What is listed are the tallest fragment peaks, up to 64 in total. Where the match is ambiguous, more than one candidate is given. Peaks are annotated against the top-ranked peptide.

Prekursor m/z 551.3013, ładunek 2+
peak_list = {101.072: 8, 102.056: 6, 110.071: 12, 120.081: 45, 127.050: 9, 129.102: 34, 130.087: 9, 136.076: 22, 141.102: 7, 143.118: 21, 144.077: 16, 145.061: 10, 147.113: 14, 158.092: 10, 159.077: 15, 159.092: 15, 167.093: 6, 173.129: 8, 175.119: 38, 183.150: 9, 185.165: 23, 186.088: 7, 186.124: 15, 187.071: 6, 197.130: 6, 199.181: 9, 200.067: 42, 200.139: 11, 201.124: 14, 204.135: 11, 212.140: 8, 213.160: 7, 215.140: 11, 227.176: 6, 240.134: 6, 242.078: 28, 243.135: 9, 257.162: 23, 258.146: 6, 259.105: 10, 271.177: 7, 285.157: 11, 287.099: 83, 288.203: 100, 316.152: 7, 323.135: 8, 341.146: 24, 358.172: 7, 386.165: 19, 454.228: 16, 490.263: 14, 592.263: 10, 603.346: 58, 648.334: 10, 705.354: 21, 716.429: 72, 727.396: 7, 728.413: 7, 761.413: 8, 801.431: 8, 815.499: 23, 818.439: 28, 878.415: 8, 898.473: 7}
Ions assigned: a1 at 145.061, y1-NH3 at 158.092, y1 at 175.119, a2 at 259.105, y2-NH3 at 271.177, b2 at 287.099, y2 at 288.203, int LSD at 316.152, a3 at 358.172, b3 at 386.165, y4 at 490.263, y5 at 603.346, y6 at 716.429, y7 at 815.499
Top candidate: (+57.02)-DNVILSDIR, probability 0.60 or D(+57.02)NVILSDIR, probability 0.15 or other, probability 0.25
Precursor neutral mass: 1100.588 Da

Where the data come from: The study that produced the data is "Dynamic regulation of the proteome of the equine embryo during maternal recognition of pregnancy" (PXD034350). In terms of species, the sample is from Equus caballus. Conditions of this sample: material: embryo (conceptus). Protease for the digest: trypsin. The peptide ions were fragmented by HCD; the mass spectrometer was Q Exactive HF.